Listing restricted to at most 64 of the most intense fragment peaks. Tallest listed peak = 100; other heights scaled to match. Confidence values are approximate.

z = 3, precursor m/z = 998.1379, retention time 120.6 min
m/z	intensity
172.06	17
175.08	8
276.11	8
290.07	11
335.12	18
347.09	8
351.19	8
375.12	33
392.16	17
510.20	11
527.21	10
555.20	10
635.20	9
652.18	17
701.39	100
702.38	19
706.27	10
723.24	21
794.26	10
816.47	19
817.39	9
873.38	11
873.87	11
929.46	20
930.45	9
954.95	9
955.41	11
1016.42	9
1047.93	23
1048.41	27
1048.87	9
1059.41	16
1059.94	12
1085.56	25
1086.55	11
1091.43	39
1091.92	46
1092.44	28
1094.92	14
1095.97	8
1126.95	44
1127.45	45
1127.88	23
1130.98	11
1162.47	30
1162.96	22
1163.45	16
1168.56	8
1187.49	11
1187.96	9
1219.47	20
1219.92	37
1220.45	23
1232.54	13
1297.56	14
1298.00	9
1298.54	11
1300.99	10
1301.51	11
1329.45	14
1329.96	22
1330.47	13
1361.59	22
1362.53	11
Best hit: GNYGYNAASGEYGDLVEM(ox)GVLDPTKVTR
Certainty: 99%
Lower-ranked matches: none
Formula: C129H198N34O46S
Calculated mass: 2991.3920 Da
Precursor error: -0.0 ppm
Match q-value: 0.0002
Source protein: Chaperonin GroEL (groEL, Q0KDR7)
Position in protein: 474-501
Protein's organism: Cupriavidus necator
Order not shown by the fragments: G1-N2, G10-E11, G13-V16, G19-V20, L21-D22, P23-K25
Assigned peaks: b2 (172.06), y1 (175.08), y2 (276.11), b3 (335.12), y6++ (351.19), y3 (375.12), b4 (392.16), a5 (527.21), b5 (555.20), b6-NH3 (652.18), y6 (701.39), y6 isotope (702.38), b7-NH3 (723.24), b8-NH3 (794.26), y7 or b16++ (816.47), y16++ (873.38), y8 (929.46), y8 isotope (930.45), y17++ (954.95), y19++ (1047.93), y10 (1085.56), y10 isotope (1086.55), y20++ (1091.92), y21++ (1127.45), y22++ (1162.47), y23++ (1219.92), y11 (1232.54), y25++ (1329.45), y12 (1361.59), y12 isotope (1362.53)

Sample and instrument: The sample originates from Cupriavidus necator H16. Recorded for this sample: strain: H16 (ATCC 17699); material: cell pellet; medium: defined minimal medium DSM 55 modified. Protease: trypsin. The mass spectrometer used for acquisition was Orbitrap Fusion Lumos. Fragment masses are of low resolution, good to about 0.5 m/z.